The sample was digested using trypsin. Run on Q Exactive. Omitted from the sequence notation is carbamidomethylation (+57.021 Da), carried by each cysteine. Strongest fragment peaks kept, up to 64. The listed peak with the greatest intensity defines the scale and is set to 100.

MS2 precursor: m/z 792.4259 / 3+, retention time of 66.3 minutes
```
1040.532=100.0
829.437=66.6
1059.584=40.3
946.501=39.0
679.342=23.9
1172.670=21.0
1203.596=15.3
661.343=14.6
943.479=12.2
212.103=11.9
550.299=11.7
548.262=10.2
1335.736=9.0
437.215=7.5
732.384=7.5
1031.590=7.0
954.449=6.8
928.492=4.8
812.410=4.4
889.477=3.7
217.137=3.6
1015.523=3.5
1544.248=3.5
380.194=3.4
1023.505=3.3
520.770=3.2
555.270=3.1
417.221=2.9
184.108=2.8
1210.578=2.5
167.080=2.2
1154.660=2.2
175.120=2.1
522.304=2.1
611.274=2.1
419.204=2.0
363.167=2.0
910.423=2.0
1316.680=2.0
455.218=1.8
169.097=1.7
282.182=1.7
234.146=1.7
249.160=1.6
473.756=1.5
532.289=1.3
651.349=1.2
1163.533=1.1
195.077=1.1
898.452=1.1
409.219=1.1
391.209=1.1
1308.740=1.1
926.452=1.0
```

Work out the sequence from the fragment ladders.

Precursor neutral mass is 2374.256 Da (m/z 792.4259, charge state 3+).

The y-ion series, read from the C-terminus, with a start of 19.018 (water plus a proton):
y1 175.120: +156.102 = R
y3 417.221: +242.101 = maybe N + Q; order not shown
y4 548.262: +131.041 = M
y5 661.343: +113.081 = L/I
y6 732.384: +71.041 = A
y7 829.437: +97.053 = P
y8 943.479: +114.042 = N
y9 1040.532: +97.053 = P
y10 1203.596: +163.064 = Y
y11 1316.680: +113.084 = L/I
From the last y ion up to MH+: 1058.58 = an open gap

b series | from N-terminus | start H+ (1.007):
b 437.215: +436.208 = an open gap
b 550.299: +113.084 = L/I
b 679.342: +129.043 = E
b 889.477: +210.135 = maybe L/I + P; order not shown
b 946.501: +57.024 = G
b 1059.584: +113.083 = L/I
b 1172.670: +113.086 = L/I
b 1335.736: +163.066 = Y

The steps fix (436.208 Da)LE(210.135 Da)GLLYPNPALM(242.101 Da)R, where a mass stands for residues that they leave open. Mass does not tell L from I, so L stands for either.

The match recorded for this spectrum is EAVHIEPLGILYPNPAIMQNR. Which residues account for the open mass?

436.208 Da is EAVH, whose residues add up to 436.207.
210.135 Da is PL, whose residues add up to 210.137.
242.101 Da is QN, whose residues add up to 242.102.
The whole peptide comes to 2374.247 Da, against 2374.256 measured.

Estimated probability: 99%
Marked peaks:
- 175.120: y1
- 417.221: y3
- 548.262: y4
- 661.343: y5
- 732.384: y6
- 829.437: y7
- 943.479: y8
- 1040.532: y9
- 520.770: y9²⁺
- 1203.596: y10
- 1316.680: y11
- 437.215: b4
- 550.299: b5
- 679.342: b6
- 889.477: b8
- 946.501: b9
- 473.756: b9²⁺
- 1059.584: b10
- 1172.670: b11
- 1335.736: b12
- 812.410: y7-NH3
- 926.452: y8-NH3
- 1023.505: y9-NH3
- 419.204: b4-H2O
- 532.289: b5-H2O
- 928.492: b9-H2O
- 1154.660: b11-H2O
- 409.219: a4
- 522.304: a5
- 651.349: a6
- 1031.590: a10
- 169.097: internal-PA
- 184.108: internal-PN-CO
- 212.103: internal-PN
- 282.182: internal-PAI
- 380.194: internal-HIE